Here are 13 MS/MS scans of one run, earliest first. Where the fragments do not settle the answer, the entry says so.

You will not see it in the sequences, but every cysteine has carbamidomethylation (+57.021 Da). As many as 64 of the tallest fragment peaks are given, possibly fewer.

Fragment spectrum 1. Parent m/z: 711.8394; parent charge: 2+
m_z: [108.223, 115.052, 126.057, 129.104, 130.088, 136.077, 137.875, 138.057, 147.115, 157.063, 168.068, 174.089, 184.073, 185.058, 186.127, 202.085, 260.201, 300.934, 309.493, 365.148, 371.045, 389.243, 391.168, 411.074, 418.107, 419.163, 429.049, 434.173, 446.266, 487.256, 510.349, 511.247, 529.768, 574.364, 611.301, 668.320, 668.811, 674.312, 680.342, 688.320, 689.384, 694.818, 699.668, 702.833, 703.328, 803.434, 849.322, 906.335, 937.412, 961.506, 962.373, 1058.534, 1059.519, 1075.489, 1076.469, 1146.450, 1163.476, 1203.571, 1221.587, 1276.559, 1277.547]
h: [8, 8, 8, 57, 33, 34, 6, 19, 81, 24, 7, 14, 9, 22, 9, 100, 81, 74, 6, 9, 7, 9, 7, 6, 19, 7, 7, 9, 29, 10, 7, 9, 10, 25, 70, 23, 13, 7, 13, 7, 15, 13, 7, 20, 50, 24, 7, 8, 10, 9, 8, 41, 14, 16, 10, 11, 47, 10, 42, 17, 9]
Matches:
1. SNYD(-h2o)GTNDKGEIK (confidence 85%)
2. none of these (confidence 15%)
Modifications: dehydration on D4; Theoretical neutral mass: 1421.6423 Da; Bond coverage: 11 of 12
Assignments:
129.10,y1-H2O
130.09,y1-NH3
136.08,immonium Y
147.12,y1
174.09,a2
184.07,b2-H2O
185.06,b2-NH3
186.13,internal KG
202.09,b2
260.20,y2
365.15,b3
389.24,y3
419.16,internal YD(-h2o)GT
446.27,y4
529.77,y10++
574.36,y5
611.30,y11++
668.32,y12++
689.38,y6
702.83,p-H2O++
703.33,p-NH3++
803.43,y7
849.32,b8
961.51,y9
1058.53,y10
1146.45,b11-NH3
1163.48,b11
1203.57,y11-H2O
1221.59,y11
1276.56,b12

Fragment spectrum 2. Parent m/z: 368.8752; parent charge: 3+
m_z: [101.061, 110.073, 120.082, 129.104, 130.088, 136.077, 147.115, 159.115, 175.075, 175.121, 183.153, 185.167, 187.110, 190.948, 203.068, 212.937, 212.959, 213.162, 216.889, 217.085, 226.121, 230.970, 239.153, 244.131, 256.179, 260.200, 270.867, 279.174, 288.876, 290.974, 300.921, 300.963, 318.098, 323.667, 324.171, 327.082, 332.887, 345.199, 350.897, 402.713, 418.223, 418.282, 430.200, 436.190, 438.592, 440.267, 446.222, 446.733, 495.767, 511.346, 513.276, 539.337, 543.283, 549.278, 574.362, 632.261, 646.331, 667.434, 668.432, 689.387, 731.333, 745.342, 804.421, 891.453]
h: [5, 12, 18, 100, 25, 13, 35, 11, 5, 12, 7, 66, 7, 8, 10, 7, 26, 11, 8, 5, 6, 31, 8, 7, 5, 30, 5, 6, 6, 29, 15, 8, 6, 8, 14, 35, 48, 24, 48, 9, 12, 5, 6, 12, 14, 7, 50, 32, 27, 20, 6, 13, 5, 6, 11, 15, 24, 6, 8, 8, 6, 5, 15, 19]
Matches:
1. IVSDDKGELK at M+1 (confidence 99%)
Modifications: none; Theoretical neutral mass: 1102.5870 Da; Bond coverage: 7 of 9
Assignments:
129.10,y1-H2O
130.09,y1-NH3
147.12,y1
185.17,a2
213.16,b2
260.20,y2
279.17,y5-NH3++
318.10,internal SDD
345.20,y6++
402.71,y7++
430.20,internal DKGE
495.77,y9++
574.36,y5
689.39,y6
804.42,y7
891.45,y8

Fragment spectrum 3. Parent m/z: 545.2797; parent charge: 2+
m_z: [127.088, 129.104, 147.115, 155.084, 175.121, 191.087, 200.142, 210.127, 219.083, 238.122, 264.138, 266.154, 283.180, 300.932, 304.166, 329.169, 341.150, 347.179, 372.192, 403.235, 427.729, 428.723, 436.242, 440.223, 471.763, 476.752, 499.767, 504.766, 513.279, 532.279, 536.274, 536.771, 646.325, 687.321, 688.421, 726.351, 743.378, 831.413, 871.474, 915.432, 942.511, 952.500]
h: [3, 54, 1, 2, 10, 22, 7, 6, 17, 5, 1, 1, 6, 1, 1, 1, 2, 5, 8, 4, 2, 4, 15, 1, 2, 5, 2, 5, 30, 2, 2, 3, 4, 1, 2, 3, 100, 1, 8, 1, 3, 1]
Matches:
1. M(ox)AKPNEVER (confidence 99%)
Modifications: oxidation on M1; Theoretical neutral mass: 1088.5284 Da; Bond coverage: 8 of 8; Cleavage: one end was not made by the enzyme
Assignments:
155.08,b2-CH4SO
175.12,y1
191.09,a2
200.14,internal AK
219.08,b2
283.18,b3-CH4SO
304.17,y2
329.17,b3-H2O
341.15,internal PNE
347.18,b3
372.19,y6++
403.24,y3
427.73,y7-NH3++
436.24,y7++
440.22,internal PNEV
471.76,y8++
513.28,p-CH4SO++
532.28,y4
536.27,p-H2O++
536.77,p-NH3++
646.33,y5
687.32,b6
726.35,y6-NH3
743.38,y6
871.47,y7
915.43,b8
942.51,y8

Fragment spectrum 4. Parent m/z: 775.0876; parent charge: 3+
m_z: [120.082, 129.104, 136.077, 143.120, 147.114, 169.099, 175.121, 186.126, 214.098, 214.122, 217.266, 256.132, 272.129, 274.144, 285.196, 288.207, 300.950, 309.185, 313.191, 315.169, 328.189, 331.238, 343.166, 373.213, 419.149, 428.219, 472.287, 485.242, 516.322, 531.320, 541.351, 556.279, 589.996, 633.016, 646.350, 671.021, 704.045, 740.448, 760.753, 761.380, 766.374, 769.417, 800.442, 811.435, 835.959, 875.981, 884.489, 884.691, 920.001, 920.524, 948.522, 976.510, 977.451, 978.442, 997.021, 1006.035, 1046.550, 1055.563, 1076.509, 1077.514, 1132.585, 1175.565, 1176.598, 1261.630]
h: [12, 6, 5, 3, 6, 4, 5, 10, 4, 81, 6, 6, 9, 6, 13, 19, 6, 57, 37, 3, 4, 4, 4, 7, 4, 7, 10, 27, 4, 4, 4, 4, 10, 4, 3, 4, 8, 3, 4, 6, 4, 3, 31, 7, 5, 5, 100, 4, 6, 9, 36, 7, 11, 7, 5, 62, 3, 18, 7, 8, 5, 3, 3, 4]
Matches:
1. (carb)-GLVDGAPAPIKEGVSKDDAEALK (confidence 90%)
Modifications: carbamylation on the N-terminus; Theoretical neutral mass: 2322.2067 Da; Bond coverage: 13 of 22
Assignments:
129.10,y1-H2O
147.11,y1
169.10,internal AP
186.13,a2
214.12,b2
272.13,internal VDG
285.20,a3
313.19,b3
315.17,internal KEG
328.19,internal LVD
331.24,y3
343.17,internal VDGA
428.22,b4
485.24,b5
531.32,y5
556.28,b6
646.35,y6
671.02,y20+++
704.05,y21+++
761.38,y7
769.42,p-NH3+++
800.44,y15++
835.96,y16++
875.98,y17-NH3++
884.49,y17++
920.00,y18++
948.52,y19++
976.51,y9
997.02,y20-H2O++
1006.04,y20++
1055.56,y21++

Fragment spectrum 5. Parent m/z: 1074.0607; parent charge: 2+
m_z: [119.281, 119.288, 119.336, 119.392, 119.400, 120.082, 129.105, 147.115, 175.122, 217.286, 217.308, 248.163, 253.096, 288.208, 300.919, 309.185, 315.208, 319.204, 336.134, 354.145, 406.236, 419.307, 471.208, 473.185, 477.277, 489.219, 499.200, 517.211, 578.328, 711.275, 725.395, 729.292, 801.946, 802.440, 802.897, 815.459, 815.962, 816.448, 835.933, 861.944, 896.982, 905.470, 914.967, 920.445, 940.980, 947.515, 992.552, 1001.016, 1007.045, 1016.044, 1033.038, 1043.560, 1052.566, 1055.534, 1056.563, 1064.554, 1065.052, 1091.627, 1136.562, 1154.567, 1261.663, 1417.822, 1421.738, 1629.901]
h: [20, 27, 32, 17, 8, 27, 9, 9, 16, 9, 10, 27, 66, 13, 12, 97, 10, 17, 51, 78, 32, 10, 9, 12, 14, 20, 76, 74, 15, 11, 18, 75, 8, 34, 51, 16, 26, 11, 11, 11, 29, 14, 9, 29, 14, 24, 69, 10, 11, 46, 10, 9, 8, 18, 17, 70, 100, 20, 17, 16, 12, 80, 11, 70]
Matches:
1. DHTYPDPTKVPAVFTASATK at M+1 (confidence 99%)
Modifications: none; Theoretical neutral mass: 2145.0742 Da; Bond coverage: 14 of 19
Assignments:
120.08,immonium F
129.11,y1-H2O
147.12,y1
248.16,y2
253.10,b2
319.20,y3
336.13,b3-H2O
354.15,b3
406.24,y4
477.28,y5
489.22,a4
499.20,b4-H2O
517.21,b4
578.33,y6
711.28,b6-H2O
725.40,y7
729.29,b6
815.46,y16++
815.96,y16++ 13C
861.94,b16-H2O++
896.98,y17++
940.98,b18-H2O++
947.52,y18++
992.55,y10
1007.05,y19-H2O++
1016.04,y19++
1064.55,p-H2O++
1065.05,p-NH3++
1091.63,y11
1136.56,b10-H2O
1154.57,b10
1417.82,y14
1421.74,b13
1629.90,y16

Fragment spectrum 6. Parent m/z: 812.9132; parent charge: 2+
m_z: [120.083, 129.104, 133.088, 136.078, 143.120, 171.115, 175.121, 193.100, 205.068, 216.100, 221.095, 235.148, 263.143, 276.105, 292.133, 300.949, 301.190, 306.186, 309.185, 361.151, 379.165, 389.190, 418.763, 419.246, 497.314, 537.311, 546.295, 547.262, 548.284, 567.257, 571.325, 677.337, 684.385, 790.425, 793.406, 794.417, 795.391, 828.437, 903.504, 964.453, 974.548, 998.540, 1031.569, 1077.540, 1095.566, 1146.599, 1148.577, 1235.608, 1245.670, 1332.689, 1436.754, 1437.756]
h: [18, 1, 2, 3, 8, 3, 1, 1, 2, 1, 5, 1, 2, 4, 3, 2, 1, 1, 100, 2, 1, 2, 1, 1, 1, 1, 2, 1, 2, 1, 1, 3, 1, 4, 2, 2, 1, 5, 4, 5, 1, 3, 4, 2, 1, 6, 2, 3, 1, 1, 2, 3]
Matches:
1. YGASVDGAIIMGTSGPK at M+1 (confidence 99%)
Modifications: none; Theoretical neutral mass: 1622.7974 Da; Bond coverage: 11 of 16
Assignments:
129.10,y1-H2O
136.08,immonium Y
193.10,a2
221.10,b2
292.13,b3
301.19,y3
361.15,b4-H2O
379.17,b4
546.30,y6
677.34,y7
790.43,y8
903.50,y9
974.55,y10
1031.57,y11
1146.60,y12
1245.67,y13
1332.69,y14

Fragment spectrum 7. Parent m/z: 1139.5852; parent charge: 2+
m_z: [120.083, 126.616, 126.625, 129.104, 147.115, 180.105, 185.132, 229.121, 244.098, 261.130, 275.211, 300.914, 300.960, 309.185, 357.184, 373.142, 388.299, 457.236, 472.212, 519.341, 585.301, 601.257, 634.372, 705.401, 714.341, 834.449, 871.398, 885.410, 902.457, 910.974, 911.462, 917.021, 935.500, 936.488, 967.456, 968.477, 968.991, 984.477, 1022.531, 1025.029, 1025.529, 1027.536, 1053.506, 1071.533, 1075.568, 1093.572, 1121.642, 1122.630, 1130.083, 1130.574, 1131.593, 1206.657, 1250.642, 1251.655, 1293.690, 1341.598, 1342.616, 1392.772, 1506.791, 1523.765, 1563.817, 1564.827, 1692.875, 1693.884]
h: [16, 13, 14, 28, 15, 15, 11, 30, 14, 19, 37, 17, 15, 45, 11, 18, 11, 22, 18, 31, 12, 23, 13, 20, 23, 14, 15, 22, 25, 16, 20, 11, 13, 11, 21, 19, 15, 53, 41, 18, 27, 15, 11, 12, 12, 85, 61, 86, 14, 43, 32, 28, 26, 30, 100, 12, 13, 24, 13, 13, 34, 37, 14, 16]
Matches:
1. IDIDQEGNVSIASTEADMIKK at M+1 (confidence 99%)
Modifications: none; Theoretical neutral mass: 2276.1206 Da; Bond coverage: 19 of 20
Assignments:
129.10,y1-H2O
147.12,y1
185.13,internal IA
229.12,b2
244.10,internal DQ
275.21,y2
357.18,internal IDQ
373.14,internal DQE
388.30,y3
457.24,b4
472.21,internal DIDQ
519.34,y4
585.30,b5
634.37,y5
705.40,y6
714.34,b6
834.45,y7
885.41,b8
902.46,y17-NH3++
910.97,y17++
935.50,y8
967.46,b9-NH3
968.48,y18++
984.48,b9
1022.53,y9
1025.03,y19++
1025.53,y19++ 13C
1053.51,b10-H2O
1075.57,y10-H2O
1093.57,y10
1130.08,p-H2O++
1130.57,p-NH3++
1206.66,y11
1293.69,y12
1392.77,y13
1506.79,y14
1563.82,y15
1564.83,y15 13C
1692.88,y16
1693.88,y16 13C

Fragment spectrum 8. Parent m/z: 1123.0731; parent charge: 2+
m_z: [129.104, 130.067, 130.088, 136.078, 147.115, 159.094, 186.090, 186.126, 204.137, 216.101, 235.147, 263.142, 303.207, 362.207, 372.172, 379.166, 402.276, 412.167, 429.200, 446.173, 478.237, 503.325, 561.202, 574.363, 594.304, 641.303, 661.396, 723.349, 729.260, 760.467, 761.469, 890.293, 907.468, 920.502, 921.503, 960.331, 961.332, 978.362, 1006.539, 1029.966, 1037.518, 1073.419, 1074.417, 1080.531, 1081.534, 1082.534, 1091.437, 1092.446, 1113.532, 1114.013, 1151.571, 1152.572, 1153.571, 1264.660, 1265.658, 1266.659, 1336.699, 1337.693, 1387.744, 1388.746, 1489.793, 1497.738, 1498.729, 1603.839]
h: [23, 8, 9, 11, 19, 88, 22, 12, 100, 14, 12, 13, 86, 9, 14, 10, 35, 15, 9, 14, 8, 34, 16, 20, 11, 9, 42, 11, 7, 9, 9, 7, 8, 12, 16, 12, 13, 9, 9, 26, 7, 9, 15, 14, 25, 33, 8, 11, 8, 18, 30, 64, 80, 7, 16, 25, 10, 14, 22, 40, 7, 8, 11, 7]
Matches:
1. YVTNYNTPQGVVALETMTNK at M+2 (confidence 55%)
2. YVTNYNTPQ(deam)GVVALETMTNK at M+1 (confidence 20%)
3. YVTNYN(deam)TPQGVVALETMTNK at M+1 (confidence 15%)
Either deamidation, or the instrument picked a heavier isotope.
Assignments (top candidate):
129.10,y1-H2O
130.09,y1-NH3
136.08,immonium Y
147.12,y1
235.15,a2
263.14,b2
362.21,y3
478.24,b4
594.30,y5
641.30,b5
723.35,y6
907.47,y8
1006.54,y9
1387.74,y13
1388.75,y13 13C

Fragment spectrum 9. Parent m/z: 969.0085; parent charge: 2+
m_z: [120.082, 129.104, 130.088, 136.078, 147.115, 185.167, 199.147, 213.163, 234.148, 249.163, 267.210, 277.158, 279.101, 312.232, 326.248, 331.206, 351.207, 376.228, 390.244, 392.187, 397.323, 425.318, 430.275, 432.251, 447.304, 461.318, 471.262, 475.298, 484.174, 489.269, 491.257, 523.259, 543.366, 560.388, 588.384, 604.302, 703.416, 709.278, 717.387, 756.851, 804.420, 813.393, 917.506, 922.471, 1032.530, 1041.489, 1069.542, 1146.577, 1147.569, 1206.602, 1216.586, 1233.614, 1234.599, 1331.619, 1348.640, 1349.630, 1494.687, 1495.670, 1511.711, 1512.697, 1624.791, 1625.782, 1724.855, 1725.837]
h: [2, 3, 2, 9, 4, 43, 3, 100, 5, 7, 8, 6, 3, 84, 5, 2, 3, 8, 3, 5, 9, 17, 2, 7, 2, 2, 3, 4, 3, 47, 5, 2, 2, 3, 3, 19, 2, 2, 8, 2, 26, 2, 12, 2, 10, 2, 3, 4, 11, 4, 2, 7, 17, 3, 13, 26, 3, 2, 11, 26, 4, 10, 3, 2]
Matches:
1. LVVLYDSN(deam)DISLDGPTSK (confidence 95%)
Modifications: deamidation on N8; Theoretical neutral mass: 1935.9677 Da; Bond coverage: 15 of 17
Assignments:
129.10,y1-H2O
130.09,y1-NH3
136.08,immonium Y
147.12,y1
185.17,a2
199.15,internal VV
213.16,b2
234.15,y2
249.16,internal LY-CO
277.16,internal LY
279.10,internal YD
312.23,b3
376.23,internal VLY
392.19,internal LYD
397.32,a4
425.32,b4
432.25,y4
471.26,y5-H2O
475.30,internal VVLY
489.27,y5
491.26,internal VLYD
560.39,a5
588.38,b5
604.30,y6
703.42,b6
717.39,y7
756.85,y14++
804.42,y8
813.39,y15++
917.51,y9
1032.53,y10
1147.57,y11
1216.59,y12-H2O
1234.60,y12
1331.62,y13-H2O
1349.63,y13
1494.69,y14-H2O
1495.67,y14-NH3
1512.70,y14
1625.78,y15
1724.86,y16

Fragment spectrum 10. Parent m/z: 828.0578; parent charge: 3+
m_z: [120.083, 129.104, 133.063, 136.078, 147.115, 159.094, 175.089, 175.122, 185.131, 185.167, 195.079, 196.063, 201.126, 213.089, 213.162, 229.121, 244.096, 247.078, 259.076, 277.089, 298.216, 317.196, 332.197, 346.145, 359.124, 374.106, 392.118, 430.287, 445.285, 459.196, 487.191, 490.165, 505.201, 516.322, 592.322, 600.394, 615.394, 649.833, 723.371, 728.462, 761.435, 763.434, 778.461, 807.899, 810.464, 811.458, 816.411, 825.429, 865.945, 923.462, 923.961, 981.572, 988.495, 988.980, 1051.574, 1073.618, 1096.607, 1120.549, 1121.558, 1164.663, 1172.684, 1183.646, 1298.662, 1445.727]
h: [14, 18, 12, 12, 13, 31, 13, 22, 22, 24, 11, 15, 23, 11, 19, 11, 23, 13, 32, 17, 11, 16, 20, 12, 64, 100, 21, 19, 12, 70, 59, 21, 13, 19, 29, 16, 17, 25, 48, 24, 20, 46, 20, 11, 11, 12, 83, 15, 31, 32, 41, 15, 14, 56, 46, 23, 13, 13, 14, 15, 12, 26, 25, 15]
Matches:
1. EM(ox)DIMDVWFDSGSSHQAVLAAR at M+1 (confidence 99%)
Modifications: oxidation on M2; Theoretical neutral mass: 2480.1100 Da; Bond coverage: 15 of 21
Assignments:
120.08,immonium F
159.09,immonium W
175.12,y1
185.13,internal LA
185.17,internal VL-CO
201.13,internal DI-CO
213.09,b2-CH4SO
213.16,internal VL
229.12,internal DI
247.08,internal MD
259.08,b2-H2O
277.09,b2
317.20,y3
346.15,internal MDV
374.11,b3-H2O
392.12,b3
430.29,y4
487.19,b4-H2O
505.20,b4
592.32,y12++
600.39,y6
649.83,y13++
723.37,y14++
728.46,y7
807.90,y15-NH3++
816.41,y15++
865.95,y16++
923.46,y17++
923.96,y17++ 13C
988.98,y18++
1096.61,y11
1183.65,y12
1298.66,y13
1445.73,y14

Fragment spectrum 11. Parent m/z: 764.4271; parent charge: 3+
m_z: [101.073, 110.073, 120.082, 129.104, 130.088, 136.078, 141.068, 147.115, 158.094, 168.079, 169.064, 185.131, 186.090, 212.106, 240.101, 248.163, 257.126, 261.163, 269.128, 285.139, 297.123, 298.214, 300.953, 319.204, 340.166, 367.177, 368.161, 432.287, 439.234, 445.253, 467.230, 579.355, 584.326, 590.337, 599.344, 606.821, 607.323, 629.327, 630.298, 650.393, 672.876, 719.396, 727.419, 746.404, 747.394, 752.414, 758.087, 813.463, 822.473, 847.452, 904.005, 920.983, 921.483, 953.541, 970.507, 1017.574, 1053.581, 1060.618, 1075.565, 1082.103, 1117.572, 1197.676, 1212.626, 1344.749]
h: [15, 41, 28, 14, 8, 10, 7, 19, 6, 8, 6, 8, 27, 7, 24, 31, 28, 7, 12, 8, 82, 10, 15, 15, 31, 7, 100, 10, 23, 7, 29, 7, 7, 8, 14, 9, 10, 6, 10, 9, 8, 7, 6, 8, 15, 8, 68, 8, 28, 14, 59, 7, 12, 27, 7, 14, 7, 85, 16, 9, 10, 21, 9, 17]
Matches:
1. QGAGAVYLSVFHPDVVAFLATK at M+1 (confidence 99%)
Modifications: none; Theoretical neutral mass: 2289.2158 Da; Bond coverage: 14 of 21
Assignments:
101.07,a1
110.07,immonium H
120.08,immonium F
129.10,y1-H2O
130.09,y1-NH3
136.08,immonium Y
147.12,y1
158.09,a2
168.08,b2-H2O
169.06,b2-NH3
185.13,internal LA
186.09,b2
240.10,b3-NH3
248.16,y2
257.13,b3
261.16,internal FL
285.14,internal FH
297.12,b4-NH3
319.20,y3
367.18,b5-H2O
368.16,b5-NH3
432.29,y4
467.23,b6-NH3
579.36,y5
590.34,y11-H2O++
599.34,y11++
606.82,b12-H2O++
607.32,b12-H2O++ 13C
630.30,b7-NH3
650.39,y6
672.88,y12++
758.09,p-H2O+++
813.46,y15-H2O++
822.47,y15++
847.45,b17-H2O++
904.01,y16++
920.98,b18-H2O++
921.48,b18-NH3++
953.54,y17++
1017.57,y19++
1060.62,y10
1075.57,b11-H2O
1197.68,y11
1212.63,b12-H2O
1344.75,y12

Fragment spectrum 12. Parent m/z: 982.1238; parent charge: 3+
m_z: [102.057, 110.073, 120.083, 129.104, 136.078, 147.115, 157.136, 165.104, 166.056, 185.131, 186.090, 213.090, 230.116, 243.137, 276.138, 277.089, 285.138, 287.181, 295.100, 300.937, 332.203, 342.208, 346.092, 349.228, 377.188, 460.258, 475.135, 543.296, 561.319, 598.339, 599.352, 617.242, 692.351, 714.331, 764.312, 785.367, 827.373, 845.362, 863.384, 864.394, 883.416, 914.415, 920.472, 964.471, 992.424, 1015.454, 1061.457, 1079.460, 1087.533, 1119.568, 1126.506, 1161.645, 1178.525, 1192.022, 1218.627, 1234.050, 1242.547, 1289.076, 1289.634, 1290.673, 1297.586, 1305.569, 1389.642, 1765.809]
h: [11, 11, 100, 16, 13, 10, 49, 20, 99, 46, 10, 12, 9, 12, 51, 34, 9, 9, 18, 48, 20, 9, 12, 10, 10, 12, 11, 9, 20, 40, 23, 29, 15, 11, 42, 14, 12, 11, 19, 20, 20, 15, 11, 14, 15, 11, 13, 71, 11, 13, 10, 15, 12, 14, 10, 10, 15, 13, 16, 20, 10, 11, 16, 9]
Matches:
1. ALFQTMLDKLEEDDDVSEVFHNAEM(ox) at M+2 (confidence 99%)
Modifications: oxidation on M25; Theoretical neutral mass: 2941.2998 Da; Bond coverage: 16 of 24
Assignments:
102.06,immonium E
110.07,immonium H
120.08,immonium F
157.14,a2
166.06,y1
185.13,b2
186.09,internal NA
230.12,internal QT
243.14,internal LE
276.14,internal FQ
277.09,y2-H2O
285.14,internal FH
295.10,y2
332.20,b3
346.09,internal DDD
377.19,internal FQT
460.26,b4
475.14,internal EDDD
543.30,b5-H2O
561.32,b5
617.24,y5
692.35,b6
764.31,y6
845.36,y7-H2O
863.38,y7
864.39,y7 13C
920.47,b8
992.42,y8
1015.45,y9-CH4SO
1061.46,y9-H2O
1079.46,y9
1161.65,b10
1178.53,y10
1290.67,b11

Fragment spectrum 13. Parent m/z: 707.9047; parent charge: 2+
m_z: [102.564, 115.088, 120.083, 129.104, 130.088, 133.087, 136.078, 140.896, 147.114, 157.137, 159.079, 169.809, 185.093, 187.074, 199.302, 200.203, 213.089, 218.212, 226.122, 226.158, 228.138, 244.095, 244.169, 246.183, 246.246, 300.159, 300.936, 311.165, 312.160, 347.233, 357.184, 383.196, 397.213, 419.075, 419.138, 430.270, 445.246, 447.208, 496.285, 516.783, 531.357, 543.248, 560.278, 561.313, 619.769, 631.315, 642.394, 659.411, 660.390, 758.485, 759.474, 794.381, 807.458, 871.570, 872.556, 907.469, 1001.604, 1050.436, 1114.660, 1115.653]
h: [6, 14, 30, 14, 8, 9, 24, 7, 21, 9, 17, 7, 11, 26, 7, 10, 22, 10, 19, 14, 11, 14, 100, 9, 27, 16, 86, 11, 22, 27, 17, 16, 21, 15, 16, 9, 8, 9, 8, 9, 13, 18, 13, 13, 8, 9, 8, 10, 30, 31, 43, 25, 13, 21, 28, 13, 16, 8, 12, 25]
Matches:
1. DALNEIVQ(deam)ALTVK (confidence 90%)
Modifications: deamidation on Q8; Theoretical neutral mass: 1413.7715 Da; Bond coverage: 9 of 12
Assignments:
129.10,y1-H2O
130.09,y1-NH3
147.11,y1
159.08,a2
187.07,b2
246.18,y2
300.16,b3
347.23,y3
357.18,internal LNE
531.36,y5
543.25,b5
642.39,y6-H2O
759.47,y7
872.56,y8
1001.60,y9
1115.65,y10

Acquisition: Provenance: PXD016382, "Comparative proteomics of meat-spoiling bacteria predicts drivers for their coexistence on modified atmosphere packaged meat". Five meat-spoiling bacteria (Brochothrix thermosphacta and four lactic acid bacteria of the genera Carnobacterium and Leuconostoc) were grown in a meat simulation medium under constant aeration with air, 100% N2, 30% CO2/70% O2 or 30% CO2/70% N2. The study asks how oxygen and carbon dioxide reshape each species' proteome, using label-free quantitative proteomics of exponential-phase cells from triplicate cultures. Recorded for this sample: material: bacterial cells; medium: meat simulation medium; time: exponential growth phase. The protease here was trypsin. Acquired on Q Exactive HF-X with HCD.